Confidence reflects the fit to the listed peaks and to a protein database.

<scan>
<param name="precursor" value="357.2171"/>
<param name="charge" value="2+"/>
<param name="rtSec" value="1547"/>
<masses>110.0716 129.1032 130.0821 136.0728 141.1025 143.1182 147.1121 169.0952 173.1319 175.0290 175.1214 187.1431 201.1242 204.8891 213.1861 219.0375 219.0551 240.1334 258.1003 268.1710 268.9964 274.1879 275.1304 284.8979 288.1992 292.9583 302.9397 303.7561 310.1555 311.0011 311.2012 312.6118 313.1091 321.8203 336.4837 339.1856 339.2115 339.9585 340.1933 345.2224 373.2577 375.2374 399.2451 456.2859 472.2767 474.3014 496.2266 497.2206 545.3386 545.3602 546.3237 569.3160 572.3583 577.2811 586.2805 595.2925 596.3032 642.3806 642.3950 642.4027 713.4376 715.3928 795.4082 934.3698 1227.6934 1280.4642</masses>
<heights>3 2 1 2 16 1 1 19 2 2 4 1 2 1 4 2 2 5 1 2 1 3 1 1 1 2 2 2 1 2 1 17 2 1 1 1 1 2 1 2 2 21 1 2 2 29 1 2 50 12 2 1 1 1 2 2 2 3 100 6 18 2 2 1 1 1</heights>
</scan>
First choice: APAVTVR, 99%
Modified residues: none; Molecular formula: C31H56N10O9; Calculated monoisotopic mass: 712.4232 Da; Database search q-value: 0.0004; Measured neutral mass: 712.420 Da; Cleavage: one end was not made by the enzyme; Stretches of unproven order: none
Assignments:
y1+: 175.1214
y2+: 274.1879
y3+: 375.2374
y4+: 474.3014
y5+: 545.3386
y6+: 642.3950
b2+: 169.0952
b3+: 240.1334
y4-H2O+: 456.2859
a2+: 141.1025
int. VT: 201.1242

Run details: Species listed for the study: Pan troglodytes and Pongo pygmaeus. Experimental condition: material: seminal plasma. The peptides result from digestion with trypsin. The data come from Orbitrap Fusion.